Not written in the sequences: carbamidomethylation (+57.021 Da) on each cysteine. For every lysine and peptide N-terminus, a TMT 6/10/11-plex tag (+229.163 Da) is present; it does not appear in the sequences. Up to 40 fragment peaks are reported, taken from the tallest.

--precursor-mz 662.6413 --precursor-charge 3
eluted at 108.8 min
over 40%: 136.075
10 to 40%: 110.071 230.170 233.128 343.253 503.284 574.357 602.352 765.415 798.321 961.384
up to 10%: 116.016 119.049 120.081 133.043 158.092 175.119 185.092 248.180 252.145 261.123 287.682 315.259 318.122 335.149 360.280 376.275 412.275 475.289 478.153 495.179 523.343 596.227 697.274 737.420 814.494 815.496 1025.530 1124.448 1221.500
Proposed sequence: LCVYPYYTTTCCR
Match probability: 0.99
PTMs: only the fixed ones
Molecular formula: C84[13C]4H133N20[15N]O25S3
Error: -1.4 ppm
Intensity explained: 85%
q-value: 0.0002
From protein: ADAMTS-like protein 4 (Adamtsl4, Q80T21)
Species: Mus musculus
Fragment assignments:
- immonium C(cam), 133.043
- immonium Y, 136.075
- y1-NH3, 158.092
- y1, 175.119
- tag ion, 230.170
- int(YP-CO), 233.128
- int(YP), 261.123
- a1, 315.259
- y2-NH3, 318.122
- y2, 335.149
- b1, 343.253
- a2, 475.289
- y3-NH3, 478.153
- y3, 495.179
- b2, 503.284
- a3, 574.357
- y4, 596.227
- b3, 602.352
- y5, 697.274
- a4, 737.420
- b4, 765.415
- y6, 798.321
- y7, 961.384
- b6, 1025.530
- y8, 1124.448
- y9, 1221.500

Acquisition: Species sampled: Mus musculus. Sample details: material: primary lung fibroblasts; tmt channels: control, hypoosmotic, hyperosmotic, low temperature, high temperature (duplicates) mixed in one run. The enzyme used for digestion was trypsin. Fragment spectra were generated by HCD and measured on Q Exactive.